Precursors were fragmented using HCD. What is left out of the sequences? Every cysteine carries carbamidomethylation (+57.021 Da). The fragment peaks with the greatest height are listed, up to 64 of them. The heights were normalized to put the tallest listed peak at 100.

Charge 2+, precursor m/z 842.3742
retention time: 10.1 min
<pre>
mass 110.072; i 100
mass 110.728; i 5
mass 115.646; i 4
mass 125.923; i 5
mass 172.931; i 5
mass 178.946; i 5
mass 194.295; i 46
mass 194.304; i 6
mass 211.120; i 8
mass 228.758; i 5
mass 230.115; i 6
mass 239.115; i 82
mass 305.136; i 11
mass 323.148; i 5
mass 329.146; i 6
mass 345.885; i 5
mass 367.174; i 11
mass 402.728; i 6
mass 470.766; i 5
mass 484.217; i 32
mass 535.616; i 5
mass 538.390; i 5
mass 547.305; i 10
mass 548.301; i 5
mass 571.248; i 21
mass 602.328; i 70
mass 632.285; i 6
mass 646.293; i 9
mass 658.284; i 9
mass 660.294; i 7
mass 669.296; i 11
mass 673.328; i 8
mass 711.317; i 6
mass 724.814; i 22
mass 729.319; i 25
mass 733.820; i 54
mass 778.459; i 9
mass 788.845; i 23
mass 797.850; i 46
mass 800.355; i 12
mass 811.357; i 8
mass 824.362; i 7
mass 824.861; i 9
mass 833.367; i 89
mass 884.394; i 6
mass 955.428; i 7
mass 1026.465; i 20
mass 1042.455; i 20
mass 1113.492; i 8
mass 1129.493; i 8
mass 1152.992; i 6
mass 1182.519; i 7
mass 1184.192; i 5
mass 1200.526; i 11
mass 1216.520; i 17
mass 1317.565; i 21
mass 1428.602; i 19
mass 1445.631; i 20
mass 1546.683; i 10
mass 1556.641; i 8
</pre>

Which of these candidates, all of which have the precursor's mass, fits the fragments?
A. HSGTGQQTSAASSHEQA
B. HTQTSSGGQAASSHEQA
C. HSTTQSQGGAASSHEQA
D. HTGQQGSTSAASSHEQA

HTQTSSGGQAASSHEQA, option B.

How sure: 0.99
Interpreted peaks: 484.217 [y4], 571.248 [y5 +S], 658.284 [y6 +S], 729.319 [y7 +A], 800.355 [y8 +A], 1042.455 [y11 +GGQ], 1129.493 [y12 +S], 1216.520 [y13 +S], 1317.565 [y14 +T], 1445.631 [y15 +Q], 1546.683 [y16 +T], 239.115 [b2 +HT], 367.174 [b3 +Q], 884.394 [b9], 955.428 [b10 +A], 1026.465 [b11 +A], 1113.492 [b12 +S], 1200.526 [b13 +S], 669.296 [b14++ +H], 733.820 [b15++ +E], 797.850 [b16++ +Q], 329.146 [y3-H2O], 711.317 [y7-H2O], 1428.602 [y15-NH3], 1182.519 [b13-H2O], 660.294 [b14-H2O++], 724.814 [b15-H2O++], 788.845 [b16-H2O++], 211.120 [a2], 833.367 [precursor-H2O++], 230.115 [internal-TQ], 110.072 [immonium H]